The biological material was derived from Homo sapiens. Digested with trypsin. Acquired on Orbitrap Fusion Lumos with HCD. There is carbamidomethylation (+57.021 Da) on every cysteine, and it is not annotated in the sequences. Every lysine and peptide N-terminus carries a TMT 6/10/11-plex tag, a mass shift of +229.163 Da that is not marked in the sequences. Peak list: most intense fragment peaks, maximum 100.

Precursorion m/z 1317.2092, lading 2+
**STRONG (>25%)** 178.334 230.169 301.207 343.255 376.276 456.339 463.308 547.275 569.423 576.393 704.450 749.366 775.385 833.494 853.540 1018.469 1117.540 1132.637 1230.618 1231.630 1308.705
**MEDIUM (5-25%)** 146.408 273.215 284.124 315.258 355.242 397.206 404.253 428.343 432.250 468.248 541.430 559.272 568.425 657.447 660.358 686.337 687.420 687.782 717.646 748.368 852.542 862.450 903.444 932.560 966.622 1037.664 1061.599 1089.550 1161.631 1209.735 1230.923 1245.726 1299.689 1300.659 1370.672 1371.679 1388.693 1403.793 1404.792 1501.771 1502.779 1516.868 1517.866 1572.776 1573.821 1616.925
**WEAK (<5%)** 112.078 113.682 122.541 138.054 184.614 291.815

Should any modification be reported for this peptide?
The answer is no.

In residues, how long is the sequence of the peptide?
The peptide is 20 residues long.

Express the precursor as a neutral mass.
Using (m/z − 1.00728) × 2, the mass is 2632.404 Da.

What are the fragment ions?
376.276 (y1 +K) | 463.308 (y2 +S) | 576.393 (y3 +L) | 704.450 (y4 +Q) | 833.494 (y5 +E) | 932.560 (y6 +V) | 1061.599 (y7 +E) | 1132.637 (y8 +A) | 1245.726 (y9 +L) | 1403.793 (y11 +SA) | 1516.868 (y12 +L) | 301.207 (b1 +A) | 432.250 (b2 +M) | 547.275 (b3 +D) | 660.358 (b4 +L) | 775.385 (b5 +D) | 903.444 (b6 +Q) | 1018.469 (b7 +D) | 1117.540 (b8 +V) | 1230.618 (b9 +L) | 1388.693 (b11 +SA) | 1501.771 (b12 +L) | 687.420 (y4-NH3) | 1370.672 (b11-H2O) | 273.215 (a1) | 404.253 (a2) | 1089.550 (a8) | 1308.705 (parent-NH3++) | 230.169 (whole tag) | 1231.630 (b9 isotope) | 1371.679 (b11-H2O isotope) | 1404.792 (y11 isotope) | 1502.779 (b12 isotope) | 1517.866 (y12 isotope)

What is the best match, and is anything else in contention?
AMDLDQDVLSALAEVEQLSK
Confidence: very high